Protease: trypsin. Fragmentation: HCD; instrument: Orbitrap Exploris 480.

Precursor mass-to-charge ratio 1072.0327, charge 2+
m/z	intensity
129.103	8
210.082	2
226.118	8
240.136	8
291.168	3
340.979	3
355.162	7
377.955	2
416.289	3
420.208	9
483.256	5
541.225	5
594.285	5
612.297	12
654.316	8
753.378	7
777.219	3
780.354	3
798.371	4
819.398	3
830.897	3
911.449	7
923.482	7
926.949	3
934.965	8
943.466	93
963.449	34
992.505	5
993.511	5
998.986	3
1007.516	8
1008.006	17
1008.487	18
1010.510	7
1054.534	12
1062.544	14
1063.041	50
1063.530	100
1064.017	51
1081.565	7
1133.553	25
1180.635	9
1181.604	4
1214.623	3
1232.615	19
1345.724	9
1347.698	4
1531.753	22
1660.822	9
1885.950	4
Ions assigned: 291.168 (y3 +SGK), 420.208 (y4 +E), 819.398 (y8), 963.449 (y10 +GS), 1133.553 (y12 +AV), 1232.615 (y13 +V), 1345.724 (y14 +I), 1531.753 (y16 +GE), 1660.822 (y17 +E), 830.897 (y17++), 1885.950 (y19 +PQ), 943.466 (y19++), 1007.516 (y20++ +K), 483.256 (b4), 612.297 (b5 +E), 798.371 (b7 +GE), 911.449 (b8 +I), 1010.510 (b9 +V), 1081.565 (b10 +A), 1180.635 (b11 +V), 926.949 (b18++), 998.986 (b20++ +SG), 129.103 (y1-H2O), 1214.623 (y13-H2O), 934.965 (y19-NH3++), 240.136 (b2-H2O), 594.285 (b5-H2O), 780.354 (b7-H2O), 992.505 (b9-H2O), 654.316 (b13-NH3++), 1063.041 (parent-H2O++), 1063.530 (parent-NH3++), 226.118 (PQ internal), 355.162 (PQE internal), 541.225 (PQEGE internal), 993.511 (b9-H2O isotope)
Candidates, best first: {"EKPQEGEIVAVGSGARDESGK": "very strong, 99%"}
Mods: none
Molecular formula: C88H147N27O35
Monoisotopic mass: 2142.0553 Da
Protein: Co-chaperonin GroES (groES, B5ZRD7)
Position in protein: 36-56
Protein's organism: Rhizobium leguminosarum
Residues whose order the peaks leave open: P3-Q4, G6-E7, G12-S13, G14-D17, S19-G20